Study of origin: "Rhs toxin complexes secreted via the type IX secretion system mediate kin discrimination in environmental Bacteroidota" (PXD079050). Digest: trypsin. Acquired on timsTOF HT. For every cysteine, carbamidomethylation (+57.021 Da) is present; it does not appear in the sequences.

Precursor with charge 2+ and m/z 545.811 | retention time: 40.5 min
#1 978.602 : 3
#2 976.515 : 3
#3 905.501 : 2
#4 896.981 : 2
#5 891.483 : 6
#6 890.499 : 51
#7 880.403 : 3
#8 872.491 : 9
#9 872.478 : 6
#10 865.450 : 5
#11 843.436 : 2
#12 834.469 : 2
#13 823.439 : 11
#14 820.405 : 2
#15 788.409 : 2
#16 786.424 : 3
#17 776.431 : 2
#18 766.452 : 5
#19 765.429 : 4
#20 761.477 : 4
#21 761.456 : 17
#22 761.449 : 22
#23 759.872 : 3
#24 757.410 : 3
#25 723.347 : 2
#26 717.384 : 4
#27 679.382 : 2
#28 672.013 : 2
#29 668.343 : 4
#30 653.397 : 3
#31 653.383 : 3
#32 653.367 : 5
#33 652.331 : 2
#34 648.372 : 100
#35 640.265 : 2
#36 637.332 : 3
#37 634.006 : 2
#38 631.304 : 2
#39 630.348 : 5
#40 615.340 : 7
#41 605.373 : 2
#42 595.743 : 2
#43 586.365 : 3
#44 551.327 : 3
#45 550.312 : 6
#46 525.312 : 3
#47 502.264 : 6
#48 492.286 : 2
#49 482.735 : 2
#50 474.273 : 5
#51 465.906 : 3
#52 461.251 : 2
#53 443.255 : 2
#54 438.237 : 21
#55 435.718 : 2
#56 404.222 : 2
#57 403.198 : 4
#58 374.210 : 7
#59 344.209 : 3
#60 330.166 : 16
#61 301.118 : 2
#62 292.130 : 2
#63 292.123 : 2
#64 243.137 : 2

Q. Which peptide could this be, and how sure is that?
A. SLQ[Deamidated]LPIYQK
Estimated confidence: almost certain

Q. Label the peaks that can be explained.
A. internal LQ[Deamidated] (243.137); internal YQ (292.130); b3 (330.166); internal PIY (374.210); y3 (438.237); b4 (443.255); internal PIYQ (502.264); y4 (551.327); y5 (648.372); b6 (653.383); y6 (761.456); y7 (890.499)

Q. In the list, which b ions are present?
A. b3, b4 and b6.

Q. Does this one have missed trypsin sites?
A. No site was missed.